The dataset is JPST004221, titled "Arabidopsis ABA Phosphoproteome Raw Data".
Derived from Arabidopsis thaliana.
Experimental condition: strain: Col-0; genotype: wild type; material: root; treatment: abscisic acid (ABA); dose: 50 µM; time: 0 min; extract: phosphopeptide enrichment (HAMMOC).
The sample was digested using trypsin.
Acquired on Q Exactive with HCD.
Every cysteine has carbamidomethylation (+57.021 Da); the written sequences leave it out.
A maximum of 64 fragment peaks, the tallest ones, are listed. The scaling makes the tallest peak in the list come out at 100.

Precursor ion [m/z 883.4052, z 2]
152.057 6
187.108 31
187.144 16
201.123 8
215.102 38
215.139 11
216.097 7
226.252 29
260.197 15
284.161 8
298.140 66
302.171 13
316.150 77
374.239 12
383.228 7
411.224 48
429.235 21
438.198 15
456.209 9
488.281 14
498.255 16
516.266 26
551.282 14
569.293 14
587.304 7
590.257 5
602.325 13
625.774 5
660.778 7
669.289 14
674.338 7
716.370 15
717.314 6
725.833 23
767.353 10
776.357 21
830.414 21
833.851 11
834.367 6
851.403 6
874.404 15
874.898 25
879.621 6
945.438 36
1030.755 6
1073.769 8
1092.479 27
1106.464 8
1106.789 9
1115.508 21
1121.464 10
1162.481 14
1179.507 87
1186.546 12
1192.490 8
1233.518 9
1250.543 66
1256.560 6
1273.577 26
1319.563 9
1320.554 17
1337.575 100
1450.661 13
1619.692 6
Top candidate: DVTLSASM(+15.99)DNNNNNIK [very strong]
Error: +0.6 ppm; Bond coverage: 14 of 15; From protein: Omega-hydroxypalmitate O-feruloyl transferase (HHT1, Q94CD1); Position in protein: 10-25; Taxon: Arabidopsis thaliana; Neutral mass: 1764.796 Da; Residues whose order the peaks leave open: D1-V2
Peak annotations:
1337.575,y12
1179.507,y10
316.150,b3
1250.543,y11
298.140,b3-H2O
411.224,b4-H2O
215.102,b2
945.438,y8
187.108,a2
1092.479,y9
516.266,b5
1273.577,y12-CH4SO
874.898,precursor-NH3^2
725.833,y13^2
830.414,y7
776.357,y14^2
429.235,b4
1115.508,y10-CH4SO
1320.554,y12-NH3
498.255,b5-H2O
187.144,internal TL-CO
716.370,y6
260.197,y2
874.404,precursor-H2O^2
488.281,y4
1162.481,y10-NH3
669.289,y12^2
569.293,b6-H2O
602.325,y5
1450.661,y13
302.171,internal TLS
1186.546,y11-CH4SO
374.239,y3
215.139,internal TL
767.353,y14-H2O^2
1319.563,y12-H2O
1233.518,y11-NH3
201.123,internal VT
284.161,internal TLS-H2O
587.304,b6
660.778,y12-NH3^2
674.338,b7
717.314,y13-NH3^2
1619.692,b15
851.403,precursor-CH4SO^2
590.257,y10^2
625.774,y11^2